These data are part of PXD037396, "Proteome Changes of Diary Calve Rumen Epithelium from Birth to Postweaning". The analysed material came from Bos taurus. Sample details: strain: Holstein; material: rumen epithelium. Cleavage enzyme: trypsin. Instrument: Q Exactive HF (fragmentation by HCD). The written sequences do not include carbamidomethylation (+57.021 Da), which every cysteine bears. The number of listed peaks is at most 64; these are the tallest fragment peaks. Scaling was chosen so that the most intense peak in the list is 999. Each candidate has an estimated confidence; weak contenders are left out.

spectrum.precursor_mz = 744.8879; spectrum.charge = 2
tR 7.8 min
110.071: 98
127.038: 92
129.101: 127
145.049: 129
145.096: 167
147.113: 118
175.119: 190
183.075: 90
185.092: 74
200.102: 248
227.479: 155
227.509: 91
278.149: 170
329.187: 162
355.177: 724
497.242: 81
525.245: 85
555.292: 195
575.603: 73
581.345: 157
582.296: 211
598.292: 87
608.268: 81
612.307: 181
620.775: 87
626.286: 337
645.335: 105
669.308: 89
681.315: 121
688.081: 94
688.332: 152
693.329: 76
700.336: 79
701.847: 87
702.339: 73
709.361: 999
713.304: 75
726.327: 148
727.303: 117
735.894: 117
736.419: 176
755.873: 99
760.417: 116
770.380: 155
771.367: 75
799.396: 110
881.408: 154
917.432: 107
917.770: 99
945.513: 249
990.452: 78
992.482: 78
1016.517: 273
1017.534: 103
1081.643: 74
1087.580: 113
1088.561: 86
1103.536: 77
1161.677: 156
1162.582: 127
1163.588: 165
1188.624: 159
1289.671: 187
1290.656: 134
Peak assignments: 709.361 is y14++, 945.513 is y9+, 200.102 is b2+, 1289.671 is y13+, 1188.624 is y12+, 129.101 is y1-H2O+, 147.113 is y1+, 735.894 is p-H2O++, 760.417 is y7+, 1087.580 is y11+, 645.335 is y13++, 183.075 is b2-NH3+
Hits: {"AQTTAAGQGKEEAVK": "very strong"}
Theoretical neutral mass: 1487.7580 Da
Precursor mass error: +2.2 ppm
Backbone bonds with an ion: 7 of 14
Protein: Myosin heavy chain 14 (MYH14, A0AAA9S4Q7)
Residues: 1743-1757